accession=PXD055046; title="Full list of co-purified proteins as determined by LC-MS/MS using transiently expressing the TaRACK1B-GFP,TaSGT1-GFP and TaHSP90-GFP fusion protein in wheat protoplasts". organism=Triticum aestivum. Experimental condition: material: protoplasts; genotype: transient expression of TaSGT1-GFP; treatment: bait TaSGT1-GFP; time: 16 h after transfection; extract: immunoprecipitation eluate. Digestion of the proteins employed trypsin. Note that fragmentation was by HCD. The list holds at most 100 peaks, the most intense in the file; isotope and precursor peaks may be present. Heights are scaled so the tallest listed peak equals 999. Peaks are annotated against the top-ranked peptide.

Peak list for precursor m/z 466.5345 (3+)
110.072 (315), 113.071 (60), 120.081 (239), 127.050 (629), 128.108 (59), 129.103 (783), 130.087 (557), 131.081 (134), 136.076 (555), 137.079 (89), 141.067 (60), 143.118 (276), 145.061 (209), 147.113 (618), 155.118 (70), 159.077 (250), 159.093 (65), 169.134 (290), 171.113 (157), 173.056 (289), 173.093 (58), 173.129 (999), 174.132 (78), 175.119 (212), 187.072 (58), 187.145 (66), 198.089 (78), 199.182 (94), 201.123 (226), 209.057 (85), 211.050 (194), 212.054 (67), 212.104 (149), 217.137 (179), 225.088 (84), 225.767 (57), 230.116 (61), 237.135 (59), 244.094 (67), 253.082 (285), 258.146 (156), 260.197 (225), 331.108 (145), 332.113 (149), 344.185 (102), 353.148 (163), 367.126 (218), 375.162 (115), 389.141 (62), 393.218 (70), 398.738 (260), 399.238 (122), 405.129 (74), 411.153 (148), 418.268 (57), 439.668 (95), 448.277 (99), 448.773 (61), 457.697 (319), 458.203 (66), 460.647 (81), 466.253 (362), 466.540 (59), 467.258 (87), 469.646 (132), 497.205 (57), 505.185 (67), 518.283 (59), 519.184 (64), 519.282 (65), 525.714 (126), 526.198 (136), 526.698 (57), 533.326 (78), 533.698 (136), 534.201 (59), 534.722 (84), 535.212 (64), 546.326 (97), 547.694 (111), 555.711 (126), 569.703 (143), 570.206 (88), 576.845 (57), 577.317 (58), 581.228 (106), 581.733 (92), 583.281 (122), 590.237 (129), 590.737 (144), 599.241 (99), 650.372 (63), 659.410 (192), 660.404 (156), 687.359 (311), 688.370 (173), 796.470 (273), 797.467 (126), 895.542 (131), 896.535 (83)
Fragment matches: 173.13: a2, 129.10: y1-H2O, 147.11: y1, 130.09: y1-NH3, 201.12: b2, 260.20: y2, 590.74: y11-NH3++, 590.24: y11-H2O++, 525.71: y10-H2O++, 599.24: y11++, 534.72: y10++, 174.13: a2 isotope, 466.54: precursor+++, 497.21: y9-H2O++
ID: TVEGSPPDGMELK and a calcium ion in place of two protons (+37.947 Da), position not fixed by the fragments (prob. 0.40)
Measured neutral mass: 1396.582 Da